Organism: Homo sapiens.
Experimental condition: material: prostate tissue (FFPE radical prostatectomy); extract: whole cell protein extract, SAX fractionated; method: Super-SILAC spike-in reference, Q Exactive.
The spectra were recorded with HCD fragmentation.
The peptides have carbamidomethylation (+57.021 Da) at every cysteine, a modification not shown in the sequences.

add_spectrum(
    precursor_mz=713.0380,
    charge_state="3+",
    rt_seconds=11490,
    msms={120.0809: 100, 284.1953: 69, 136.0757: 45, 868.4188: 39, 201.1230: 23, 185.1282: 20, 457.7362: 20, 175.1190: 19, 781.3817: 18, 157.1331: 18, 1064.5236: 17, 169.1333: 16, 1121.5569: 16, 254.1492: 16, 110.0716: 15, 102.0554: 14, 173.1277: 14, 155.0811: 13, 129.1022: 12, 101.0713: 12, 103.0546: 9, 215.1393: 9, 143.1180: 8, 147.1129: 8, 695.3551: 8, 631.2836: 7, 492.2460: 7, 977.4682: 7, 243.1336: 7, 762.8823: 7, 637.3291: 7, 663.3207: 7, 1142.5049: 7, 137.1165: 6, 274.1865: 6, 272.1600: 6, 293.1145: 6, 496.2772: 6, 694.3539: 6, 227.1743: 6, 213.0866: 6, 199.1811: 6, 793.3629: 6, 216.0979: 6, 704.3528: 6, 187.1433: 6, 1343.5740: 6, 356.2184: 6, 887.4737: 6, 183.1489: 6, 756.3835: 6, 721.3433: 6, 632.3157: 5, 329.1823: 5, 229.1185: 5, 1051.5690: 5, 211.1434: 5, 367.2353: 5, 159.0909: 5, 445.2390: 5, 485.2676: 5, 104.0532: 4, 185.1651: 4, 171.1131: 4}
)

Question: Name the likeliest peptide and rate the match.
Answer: LASILEELM(+15.99)GPVSSGFSEVR (0.99)

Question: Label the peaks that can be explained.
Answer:
102.06: immonium E
104.05: immonium M
120.08: immonium F
157.13: a2
175.12: y1
185.13: b2
254.15: b3-18
272.16: b3
274.19: y2
356.22: internal-ILE
367.24: b4-18
637.33: y5
694.35: y6
781.38: y7
868.42: y8
1121.56: y11